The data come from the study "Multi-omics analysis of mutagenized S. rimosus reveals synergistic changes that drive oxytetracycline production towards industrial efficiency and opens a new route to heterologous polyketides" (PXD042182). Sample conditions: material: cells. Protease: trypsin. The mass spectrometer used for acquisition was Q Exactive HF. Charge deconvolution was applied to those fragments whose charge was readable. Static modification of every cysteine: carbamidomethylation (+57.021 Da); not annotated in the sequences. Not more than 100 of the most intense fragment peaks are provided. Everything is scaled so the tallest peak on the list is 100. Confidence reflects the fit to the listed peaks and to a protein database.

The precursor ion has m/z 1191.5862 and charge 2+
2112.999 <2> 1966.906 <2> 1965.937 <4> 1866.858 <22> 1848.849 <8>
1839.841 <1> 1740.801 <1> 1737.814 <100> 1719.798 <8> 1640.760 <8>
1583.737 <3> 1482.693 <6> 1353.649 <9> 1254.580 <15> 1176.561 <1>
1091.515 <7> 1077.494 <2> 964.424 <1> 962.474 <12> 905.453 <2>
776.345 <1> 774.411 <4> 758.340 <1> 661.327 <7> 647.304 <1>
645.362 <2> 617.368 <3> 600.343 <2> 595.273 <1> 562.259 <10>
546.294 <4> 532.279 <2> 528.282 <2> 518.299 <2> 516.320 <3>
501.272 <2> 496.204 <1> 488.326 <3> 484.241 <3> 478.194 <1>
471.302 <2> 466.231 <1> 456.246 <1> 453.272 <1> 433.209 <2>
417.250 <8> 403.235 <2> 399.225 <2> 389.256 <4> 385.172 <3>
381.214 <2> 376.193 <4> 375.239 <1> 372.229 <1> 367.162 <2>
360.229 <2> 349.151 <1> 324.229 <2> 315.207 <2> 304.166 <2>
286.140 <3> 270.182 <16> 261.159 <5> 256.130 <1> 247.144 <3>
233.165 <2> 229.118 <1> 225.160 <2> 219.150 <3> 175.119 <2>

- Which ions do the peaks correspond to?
  175.119 [y1] | 219.150 [internal-FV-CO] | 229.118 [internal-VE] | 233.165 [internal-LF-CO] | 247.144 [internal-FV] | 256.130 [internal-PGT] | 261.159 [internal-LF] | 270.182 [b3] | 286.140 [internal-VGE] | 360.229 [internal-VLF] | 376.193 [y3] | 385.172 [internal-EPGT] | 389.256 [a4] | 399.225 [internal-IVGE] | 417.250 [b4] | 484.241 [internal-PGTEV] | 488.326 [a5] | 516.320 [b5] | 562.259 [y5] | 617.368 [a6] | 645.362 [b6] | 647.304 [internal-PGTEVY] | 661.327 [y6] | 774.411 [y7] | 905.453 [y8] | 962.474 [y9] | 1091.515 [y10] | 1254.580 [y11] | 1353.649 [y12] | 1482.693 [y13] | 1583.737 [y14] | 1640.760 [y15] | 1719.798 [y16-H2O] | 1737.814 [y16] | 1848.849 [y17-H2O] | 1866.858 [y17] | 1965.937 [y18] | 2112.999 [y19]

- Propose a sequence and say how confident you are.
  GVLFVEPGTEVYEGMIVGENSR
Estimated confidence: very high, 99%
Also possible: none

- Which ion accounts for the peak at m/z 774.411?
  Assignment for m/z 774.411: y7, i.e. the last 7 residues (IVGENSR), charge 1+.

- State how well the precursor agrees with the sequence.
  The expected m/z is 1191.5859, making the error +0.2 ppm.

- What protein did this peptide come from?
  Large ribosomal subunit assembly factor BipA (typA, A0ABY3Z130), residues 536 to 557.